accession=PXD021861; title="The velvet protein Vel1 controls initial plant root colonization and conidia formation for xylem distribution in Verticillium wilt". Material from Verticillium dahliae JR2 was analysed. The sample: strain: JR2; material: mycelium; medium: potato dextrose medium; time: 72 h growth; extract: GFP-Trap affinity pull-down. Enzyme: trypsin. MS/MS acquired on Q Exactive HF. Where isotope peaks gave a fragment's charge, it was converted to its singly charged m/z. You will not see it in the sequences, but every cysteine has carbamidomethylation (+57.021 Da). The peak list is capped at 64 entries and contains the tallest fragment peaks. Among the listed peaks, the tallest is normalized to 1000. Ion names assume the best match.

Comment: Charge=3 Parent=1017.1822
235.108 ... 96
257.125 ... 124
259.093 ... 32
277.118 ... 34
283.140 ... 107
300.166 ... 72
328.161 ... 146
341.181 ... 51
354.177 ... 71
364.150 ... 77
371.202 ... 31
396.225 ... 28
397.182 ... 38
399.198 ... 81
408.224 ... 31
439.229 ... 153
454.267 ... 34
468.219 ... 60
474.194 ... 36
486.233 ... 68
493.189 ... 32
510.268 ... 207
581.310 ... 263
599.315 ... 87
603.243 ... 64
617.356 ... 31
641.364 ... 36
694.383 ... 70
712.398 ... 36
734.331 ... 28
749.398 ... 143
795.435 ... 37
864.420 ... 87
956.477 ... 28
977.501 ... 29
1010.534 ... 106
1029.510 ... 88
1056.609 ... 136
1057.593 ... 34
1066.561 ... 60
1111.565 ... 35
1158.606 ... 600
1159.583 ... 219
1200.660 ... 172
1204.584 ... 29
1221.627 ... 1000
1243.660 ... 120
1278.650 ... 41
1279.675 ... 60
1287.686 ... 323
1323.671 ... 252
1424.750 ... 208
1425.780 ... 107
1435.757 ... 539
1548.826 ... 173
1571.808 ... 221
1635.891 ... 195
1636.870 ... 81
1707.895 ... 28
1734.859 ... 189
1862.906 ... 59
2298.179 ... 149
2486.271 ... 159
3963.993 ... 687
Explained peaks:
617.356 y5
1056.609 y9
1200.660 y11
1287.686 y12
1424.750 y13
1571.808 y14
1734.859 y15
1862.906 y16
1066.561 y19^2+
1158.606 y21^2+
2486.271 y23
1243.660 y23^2+
235.108 b2
364.150 b3
493.189 b4
734.331 b7
2298.179 y21-18
603.243 b6-18
341.181 int(PSGV)
454.267 int(PSGVL)
Likeliest peptide: SFEEAGLPSGVLQYFHSGSPTQIETIVR
Confidence: almost certain
Competing matches: none
Monoisotopic mass: 3048.5193 Da | Precursor mass error: +1.8 ppm | Share of listed intensity explained: 33% | Bond coverage: 14 of 27 | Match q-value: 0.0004 | Precursor neutral mass: 3048.525 Da | Order taken from the database: S1-F2, G6-L7, P8-S9, G10-L12, G18-S19, P20-I23, E24-R28